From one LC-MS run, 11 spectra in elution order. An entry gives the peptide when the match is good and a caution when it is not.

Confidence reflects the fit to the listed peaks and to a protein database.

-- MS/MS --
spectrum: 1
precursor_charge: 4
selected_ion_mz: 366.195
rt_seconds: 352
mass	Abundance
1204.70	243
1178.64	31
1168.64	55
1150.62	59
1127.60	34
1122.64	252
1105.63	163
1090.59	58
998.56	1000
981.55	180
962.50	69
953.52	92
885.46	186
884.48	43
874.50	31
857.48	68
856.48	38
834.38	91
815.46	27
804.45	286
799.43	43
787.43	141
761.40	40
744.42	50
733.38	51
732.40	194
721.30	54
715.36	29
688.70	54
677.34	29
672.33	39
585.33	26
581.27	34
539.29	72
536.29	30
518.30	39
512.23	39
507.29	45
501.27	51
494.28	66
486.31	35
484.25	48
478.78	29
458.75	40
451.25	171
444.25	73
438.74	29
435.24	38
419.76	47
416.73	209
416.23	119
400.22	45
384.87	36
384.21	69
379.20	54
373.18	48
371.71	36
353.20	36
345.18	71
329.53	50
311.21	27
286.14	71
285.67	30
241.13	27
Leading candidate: not identified

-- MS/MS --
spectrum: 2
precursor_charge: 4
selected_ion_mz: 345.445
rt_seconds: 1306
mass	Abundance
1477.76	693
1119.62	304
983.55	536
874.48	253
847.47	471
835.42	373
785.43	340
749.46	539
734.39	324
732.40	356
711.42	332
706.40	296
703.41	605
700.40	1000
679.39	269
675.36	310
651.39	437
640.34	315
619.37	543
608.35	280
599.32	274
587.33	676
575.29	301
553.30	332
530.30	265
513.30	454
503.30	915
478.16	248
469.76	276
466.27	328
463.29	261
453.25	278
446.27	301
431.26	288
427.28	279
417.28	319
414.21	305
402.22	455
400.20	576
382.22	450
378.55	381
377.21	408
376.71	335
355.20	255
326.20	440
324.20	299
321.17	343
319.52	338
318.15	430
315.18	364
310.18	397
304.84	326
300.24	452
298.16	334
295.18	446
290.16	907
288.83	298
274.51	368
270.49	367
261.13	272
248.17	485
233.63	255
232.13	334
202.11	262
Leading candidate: unassigned

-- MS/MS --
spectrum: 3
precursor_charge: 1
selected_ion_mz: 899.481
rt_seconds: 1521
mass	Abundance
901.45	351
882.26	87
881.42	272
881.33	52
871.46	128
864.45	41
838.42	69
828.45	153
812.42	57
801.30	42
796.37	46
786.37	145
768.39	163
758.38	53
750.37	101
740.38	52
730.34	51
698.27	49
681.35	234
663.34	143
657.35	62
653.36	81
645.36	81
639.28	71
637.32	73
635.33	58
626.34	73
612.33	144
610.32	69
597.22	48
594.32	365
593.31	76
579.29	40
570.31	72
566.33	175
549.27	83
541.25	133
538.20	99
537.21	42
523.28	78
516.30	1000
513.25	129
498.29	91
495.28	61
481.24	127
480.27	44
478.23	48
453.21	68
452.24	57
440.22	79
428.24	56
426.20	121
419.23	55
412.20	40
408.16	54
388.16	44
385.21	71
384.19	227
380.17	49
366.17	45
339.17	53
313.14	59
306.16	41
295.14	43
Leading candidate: APSQPLSSI (65%); or SPQAPLSSL (25%)
The fragments do not clearly separate these candidates.
Ion assignments (first sequence): 516.30 (y5), 594.32 (b6), 681.35 (b7), 384.19 (b4), 566.33 (a6), 768.39 (b8), 828.45 (y8), 663.34 (b7-H2O), 481.24 (b5), 750.37 (b8-H2O), 498.29 (y5-H2O), 653.36 (a7), 523.28 (internal-PSQPL), 626.34 (y6-H2O), 385.21 (internal-PLSS), 610.32 (internal-PSQPLS), 313.14 (internal-PSQ), 419.23 (y4), 740.38 (a8), 366.17 (b4-H2O), 295.14 (internal-PSQ-H2O), 306.16 (y3)

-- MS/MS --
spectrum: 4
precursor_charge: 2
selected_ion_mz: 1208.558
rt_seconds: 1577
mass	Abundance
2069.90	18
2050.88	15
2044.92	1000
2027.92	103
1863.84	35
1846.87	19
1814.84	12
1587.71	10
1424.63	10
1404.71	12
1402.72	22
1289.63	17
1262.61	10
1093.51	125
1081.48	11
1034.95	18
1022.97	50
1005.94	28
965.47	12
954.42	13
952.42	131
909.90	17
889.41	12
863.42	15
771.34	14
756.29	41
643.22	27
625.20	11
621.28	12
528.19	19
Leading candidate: no confident match

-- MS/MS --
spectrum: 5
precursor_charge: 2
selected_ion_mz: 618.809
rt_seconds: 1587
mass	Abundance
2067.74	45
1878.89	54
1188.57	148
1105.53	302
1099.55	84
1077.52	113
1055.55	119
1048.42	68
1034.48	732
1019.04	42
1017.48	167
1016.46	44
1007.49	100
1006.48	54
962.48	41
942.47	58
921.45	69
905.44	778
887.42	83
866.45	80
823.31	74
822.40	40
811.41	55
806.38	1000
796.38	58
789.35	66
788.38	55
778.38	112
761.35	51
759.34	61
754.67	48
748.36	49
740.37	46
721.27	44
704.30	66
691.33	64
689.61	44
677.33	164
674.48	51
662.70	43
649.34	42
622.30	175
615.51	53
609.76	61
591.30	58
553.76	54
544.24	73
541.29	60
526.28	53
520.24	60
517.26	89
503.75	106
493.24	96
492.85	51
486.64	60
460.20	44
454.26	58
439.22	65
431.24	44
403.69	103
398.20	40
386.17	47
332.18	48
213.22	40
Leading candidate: no peptide assigned

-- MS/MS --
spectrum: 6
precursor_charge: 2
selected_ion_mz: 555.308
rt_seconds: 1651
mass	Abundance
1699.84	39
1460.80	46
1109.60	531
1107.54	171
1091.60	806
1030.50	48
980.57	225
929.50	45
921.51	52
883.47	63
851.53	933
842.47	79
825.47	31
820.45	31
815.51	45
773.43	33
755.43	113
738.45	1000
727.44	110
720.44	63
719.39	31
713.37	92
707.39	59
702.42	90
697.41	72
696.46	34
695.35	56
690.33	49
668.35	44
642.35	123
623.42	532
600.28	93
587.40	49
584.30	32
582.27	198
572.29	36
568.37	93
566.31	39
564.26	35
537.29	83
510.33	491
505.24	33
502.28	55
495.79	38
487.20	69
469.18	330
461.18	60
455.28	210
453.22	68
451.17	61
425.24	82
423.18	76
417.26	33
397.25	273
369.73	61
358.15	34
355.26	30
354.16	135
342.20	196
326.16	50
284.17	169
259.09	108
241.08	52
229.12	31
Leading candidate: EEIDLLIKH (99%)
Ion assignments: 738.45 (y6), 851.53 (y7), 623.42 (y5), 1109.60 (p), 510.33 (y4), 469.18 (b4-H2O), 397.25 (y3), 980.57 (y8), 455.28 (internal-IDLL), 582.27 (b5-H2O), 342.20 (internal-IDL), 284.17 (y2), 354.16 (b3-H2O), 259.09 (b2), 600.28 (b5), 713.37 (b6), 487.20 (b4), 369.73 (y6^2), 695.35 (b6-H2O), 241.08 (b2-H2O), 572.29 (a5), 358.15 (internal-EID), 417.26 (y7-H2O^2), 229.12 (internal-ID), 355.26 (internal-LIK)

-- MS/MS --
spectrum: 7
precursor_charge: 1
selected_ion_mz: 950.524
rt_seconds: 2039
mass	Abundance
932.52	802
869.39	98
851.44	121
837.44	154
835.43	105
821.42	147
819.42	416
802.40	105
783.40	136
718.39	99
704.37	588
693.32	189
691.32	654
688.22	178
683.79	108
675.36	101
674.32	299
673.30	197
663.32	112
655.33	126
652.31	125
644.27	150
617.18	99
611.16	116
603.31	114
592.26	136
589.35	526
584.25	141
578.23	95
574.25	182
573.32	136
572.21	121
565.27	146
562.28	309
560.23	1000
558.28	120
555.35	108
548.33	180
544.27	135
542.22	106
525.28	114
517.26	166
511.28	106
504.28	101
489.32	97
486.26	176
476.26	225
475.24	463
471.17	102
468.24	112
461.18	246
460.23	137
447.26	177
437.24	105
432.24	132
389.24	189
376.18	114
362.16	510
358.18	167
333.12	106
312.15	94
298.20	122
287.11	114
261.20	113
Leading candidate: VFDLSEKL (90%)
Ion assignments: 932.52 (p-H2O), 691.32 (b6), 704.37 (y6), 589.35 (y5), 362.16 (b3), 475.24 (b4), 819.42 (b7), 562.28 (b5), 476.26 (y4), 673.30 (b6-H2O), 389.24 (y3), 447.26 (a4), 544.27 (b5-H2O), 851.44 (y7), 376.18 (internal-FDL), 663.32 (a6), 802.40 (b7-NH3)

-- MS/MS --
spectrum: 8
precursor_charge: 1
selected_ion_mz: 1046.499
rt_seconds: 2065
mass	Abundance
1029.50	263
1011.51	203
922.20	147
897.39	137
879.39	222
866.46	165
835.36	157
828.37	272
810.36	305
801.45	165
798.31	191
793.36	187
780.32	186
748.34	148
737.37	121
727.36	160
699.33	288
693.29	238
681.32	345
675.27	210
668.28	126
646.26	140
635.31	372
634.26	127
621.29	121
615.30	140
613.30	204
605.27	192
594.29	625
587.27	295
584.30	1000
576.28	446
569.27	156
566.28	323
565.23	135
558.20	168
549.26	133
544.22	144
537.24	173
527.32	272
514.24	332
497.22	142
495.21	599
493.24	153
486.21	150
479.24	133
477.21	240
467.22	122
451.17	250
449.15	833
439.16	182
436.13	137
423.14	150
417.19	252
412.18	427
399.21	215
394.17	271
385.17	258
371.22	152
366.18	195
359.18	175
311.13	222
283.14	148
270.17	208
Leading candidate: YFTTVSESL (95%)
Ion assignments: 594.29 (b5-H2O), 495.21 (b4-H2O), 412.18 (b3), 635.31 (y6), 681.32 (b6-H2O), 810.36 (b7-H2O), 699.33 (b6), 828.37 (b7), 1029.50 (p-NH3), 417.19 (y4-H2O), 311.13 (b2), 283.14 (a2), 897.39 (b8-H2O)

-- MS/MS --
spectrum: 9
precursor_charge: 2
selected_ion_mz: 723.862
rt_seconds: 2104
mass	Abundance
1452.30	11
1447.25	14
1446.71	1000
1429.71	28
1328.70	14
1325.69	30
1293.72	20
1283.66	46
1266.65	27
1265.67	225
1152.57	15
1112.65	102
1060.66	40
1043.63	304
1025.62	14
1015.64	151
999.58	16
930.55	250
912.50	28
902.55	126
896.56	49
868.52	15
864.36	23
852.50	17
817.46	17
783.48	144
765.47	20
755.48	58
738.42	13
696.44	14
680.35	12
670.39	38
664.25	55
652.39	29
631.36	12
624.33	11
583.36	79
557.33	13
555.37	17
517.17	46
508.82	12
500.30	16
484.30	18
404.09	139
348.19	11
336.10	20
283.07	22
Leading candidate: no confident match

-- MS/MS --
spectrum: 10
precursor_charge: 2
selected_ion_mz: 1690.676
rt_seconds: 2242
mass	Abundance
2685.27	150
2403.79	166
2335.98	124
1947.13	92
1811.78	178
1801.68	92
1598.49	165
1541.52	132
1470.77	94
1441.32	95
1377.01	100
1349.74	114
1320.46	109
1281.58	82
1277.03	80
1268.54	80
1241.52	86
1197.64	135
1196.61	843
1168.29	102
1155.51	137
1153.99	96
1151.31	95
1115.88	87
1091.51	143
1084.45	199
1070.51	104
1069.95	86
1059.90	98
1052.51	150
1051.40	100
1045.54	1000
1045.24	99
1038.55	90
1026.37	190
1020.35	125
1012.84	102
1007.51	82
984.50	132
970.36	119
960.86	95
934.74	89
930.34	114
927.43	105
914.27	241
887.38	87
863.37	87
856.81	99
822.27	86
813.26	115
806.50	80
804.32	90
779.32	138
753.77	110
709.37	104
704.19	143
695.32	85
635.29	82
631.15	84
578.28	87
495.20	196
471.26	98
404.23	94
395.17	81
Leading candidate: not identified

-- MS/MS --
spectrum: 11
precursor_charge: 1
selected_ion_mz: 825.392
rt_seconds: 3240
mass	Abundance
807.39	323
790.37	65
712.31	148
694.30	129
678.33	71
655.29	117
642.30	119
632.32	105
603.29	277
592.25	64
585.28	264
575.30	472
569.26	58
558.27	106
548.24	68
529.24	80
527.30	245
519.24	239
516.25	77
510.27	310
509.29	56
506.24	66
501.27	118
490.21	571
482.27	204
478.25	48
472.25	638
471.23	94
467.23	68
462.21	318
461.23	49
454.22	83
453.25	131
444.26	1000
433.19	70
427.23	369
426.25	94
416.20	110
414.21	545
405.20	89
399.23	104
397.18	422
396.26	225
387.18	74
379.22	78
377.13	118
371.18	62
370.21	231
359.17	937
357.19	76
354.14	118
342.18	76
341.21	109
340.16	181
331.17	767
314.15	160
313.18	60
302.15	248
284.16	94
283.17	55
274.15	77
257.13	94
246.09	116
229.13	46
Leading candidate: IGMGLMGF (95%)
Ion assignments: 444.26 (a5), 359.17 (b4), 331.17 (a4), 472.25 (b5), 575.30 (a6), 807.39 (p-H2O), 603.29 (b6), 585.28 (b6-H2O), 302.15 (b3), 712.31 (y7), 642.30 (b7-H2O), 354.14 (y3), 655.29 (y6), 246.09 (internal-GMG), 274.15 (a3), 433.19 (internal-MGLM), 467.23 (y4)

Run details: This one is from Homo sapiens. Recorded for this sample: material: pleural effusion cells; clinical group: epithelioid malignant pleural mesothelioma; extract: HLA class I peptides (W6/32 immunoprecipitation). Take into account that no protease digestion was applied to these peptides. Acquisition instrument: Bruker Daltonics timsTOF series.